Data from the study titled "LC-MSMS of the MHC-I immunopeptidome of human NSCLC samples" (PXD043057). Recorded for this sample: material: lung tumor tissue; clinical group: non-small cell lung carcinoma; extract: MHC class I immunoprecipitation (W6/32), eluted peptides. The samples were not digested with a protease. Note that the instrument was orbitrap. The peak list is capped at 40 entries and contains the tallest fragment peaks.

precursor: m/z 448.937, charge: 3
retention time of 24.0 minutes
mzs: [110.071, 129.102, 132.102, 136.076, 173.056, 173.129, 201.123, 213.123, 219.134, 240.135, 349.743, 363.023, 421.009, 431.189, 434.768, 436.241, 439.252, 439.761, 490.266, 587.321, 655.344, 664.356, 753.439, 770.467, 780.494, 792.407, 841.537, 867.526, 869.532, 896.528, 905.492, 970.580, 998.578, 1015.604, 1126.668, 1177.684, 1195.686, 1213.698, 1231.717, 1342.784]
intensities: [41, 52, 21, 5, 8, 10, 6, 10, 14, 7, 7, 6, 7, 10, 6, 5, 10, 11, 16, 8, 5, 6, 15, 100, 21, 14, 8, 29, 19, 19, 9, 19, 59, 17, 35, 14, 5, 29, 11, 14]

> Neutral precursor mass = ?
1343.789 Da, i.e. (m/z − 1.00728) × 3.

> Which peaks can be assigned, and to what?
* 132.102 = y1
* 219.134 = y2
* 770.467 = b6
* 869.532 = b7
* 998.578 = b8
* 1126.668 = b9
* 1213.698 = b10
* 201.123 = y2-H2O
* 753.439 = b6-NH3
* 1195.686 = b10-H2O
* 841.537 = a7
* 970.580 = a8

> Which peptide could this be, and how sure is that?
RRIKTDVEKSL (0.99)

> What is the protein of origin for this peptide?
SWI/SNF-related matrix-associated actin-dependent regulator of chromatin subfamily A member 1 (SMARCA1, P28370), residues 397 to 407.